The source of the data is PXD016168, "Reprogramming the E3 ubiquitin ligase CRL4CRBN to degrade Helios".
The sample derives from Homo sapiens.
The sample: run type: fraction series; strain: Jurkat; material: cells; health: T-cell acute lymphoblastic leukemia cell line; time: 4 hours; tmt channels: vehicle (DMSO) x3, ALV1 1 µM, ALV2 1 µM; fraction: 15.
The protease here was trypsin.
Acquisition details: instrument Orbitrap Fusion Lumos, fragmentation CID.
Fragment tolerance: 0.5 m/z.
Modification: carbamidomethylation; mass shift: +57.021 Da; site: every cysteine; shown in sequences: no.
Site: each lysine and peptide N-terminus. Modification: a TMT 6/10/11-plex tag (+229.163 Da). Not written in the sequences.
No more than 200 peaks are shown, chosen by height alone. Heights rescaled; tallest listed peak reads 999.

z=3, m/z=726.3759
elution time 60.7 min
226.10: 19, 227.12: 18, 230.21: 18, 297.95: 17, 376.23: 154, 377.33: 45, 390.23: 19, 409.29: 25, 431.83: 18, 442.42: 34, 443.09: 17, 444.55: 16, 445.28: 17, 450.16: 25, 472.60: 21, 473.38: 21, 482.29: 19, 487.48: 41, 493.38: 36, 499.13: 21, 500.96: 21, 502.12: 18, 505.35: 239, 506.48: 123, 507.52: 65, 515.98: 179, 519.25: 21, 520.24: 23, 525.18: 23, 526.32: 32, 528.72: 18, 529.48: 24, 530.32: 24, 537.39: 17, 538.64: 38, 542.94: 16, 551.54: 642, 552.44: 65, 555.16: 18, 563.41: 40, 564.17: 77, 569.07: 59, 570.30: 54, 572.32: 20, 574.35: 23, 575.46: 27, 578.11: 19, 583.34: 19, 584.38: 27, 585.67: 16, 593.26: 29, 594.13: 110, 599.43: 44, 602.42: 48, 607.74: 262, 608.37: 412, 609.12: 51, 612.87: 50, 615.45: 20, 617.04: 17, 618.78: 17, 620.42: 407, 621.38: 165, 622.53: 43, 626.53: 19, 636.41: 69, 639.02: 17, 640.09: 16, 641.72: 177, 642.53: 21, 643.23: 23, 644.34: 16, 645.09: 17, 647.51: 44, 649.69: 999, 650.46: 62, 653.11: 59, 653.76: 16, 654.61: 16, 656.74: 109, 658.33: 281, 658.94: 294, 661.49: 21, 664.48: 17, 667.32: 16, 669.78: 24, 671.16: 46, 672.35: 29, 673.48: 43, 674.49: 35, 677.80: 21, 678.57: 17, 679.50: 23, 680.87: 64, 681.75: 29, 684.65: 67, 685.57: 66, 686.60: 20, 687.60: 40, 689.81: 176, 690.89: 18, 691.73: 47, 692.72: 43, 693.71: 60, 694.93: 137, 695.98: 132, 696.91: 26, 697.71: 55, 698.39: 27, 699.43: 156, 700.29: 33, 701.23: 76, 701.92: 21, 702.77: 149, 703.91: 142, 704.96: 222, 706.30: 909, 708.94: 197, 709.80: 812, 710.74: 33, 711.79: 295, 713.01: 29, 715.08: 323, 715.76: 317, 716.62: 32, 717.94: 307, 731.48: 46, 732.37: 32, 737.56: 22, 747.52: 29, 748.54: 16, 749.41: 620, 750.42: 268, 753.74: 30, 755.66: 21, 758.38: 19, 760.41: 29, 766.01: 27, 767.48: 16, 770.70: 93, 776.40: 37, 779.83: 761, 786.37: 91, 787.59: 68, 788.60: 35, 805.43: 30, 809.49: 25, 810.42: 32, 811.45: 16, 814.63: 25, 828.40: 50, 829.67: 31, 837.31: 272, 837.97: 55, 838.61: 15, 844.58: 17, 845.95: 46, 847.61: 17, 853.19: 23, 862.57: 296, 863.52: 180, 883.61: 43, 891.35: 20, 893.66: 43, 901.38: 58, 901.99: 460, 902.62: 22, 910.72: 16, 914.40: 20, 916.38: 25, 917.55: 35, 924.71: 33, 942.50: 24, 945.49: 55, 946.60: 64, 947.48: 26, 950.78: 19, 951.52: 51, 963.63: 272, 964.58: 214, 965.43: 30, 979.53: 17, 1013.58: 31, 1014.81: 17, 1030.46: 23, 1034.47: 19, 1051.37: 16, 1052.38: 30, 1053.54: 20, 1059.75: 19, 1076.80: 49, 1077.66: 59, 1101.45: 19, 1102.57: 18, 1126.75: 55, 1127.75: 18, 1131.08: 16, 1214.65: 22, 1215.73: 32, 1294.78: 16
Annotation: 376.23 -> y1; 377.33 -> y1 M+1; 505.35 -> y2; 515.98 -> b7^2+; 551.54 -> b8^2+; 602.42 -> y3-18; 607.74 -> b9^2+; 620.42 -> y3; 621.38 -> y3 M+1; 658.33 -> b10^2+; 715.08 -> b11^2+; 731.48 -> y4-18; 749.41 -> y4; 750.42 -> y4 M+1; 779.83 -> b12^2+; 837.31 -> b13^2+; 862.57 -> y5; 863.52 -> y5 M+1; 963.63 -> y6; 964.58 -> y6 M+1; 1030.46 -> b7; 1214.65 -> b9
Top hit: TM[+15.9949]HDSVNALTLEDEK, near certain
Modified residues: oxidation on M2 | Formula: C86[13C]8H155N21[15N]2O33S | Theoretical neutral mass: 2176.1087 Da | Mass error: -1.3 ppm | Intensity explained: 33% | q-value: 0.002 | Protein: VPS35 endosomal protein-sorting factor-like (VPS35L, Q7Z3J2) | Location: 616-630 | Neutral mass: 2176.106 Da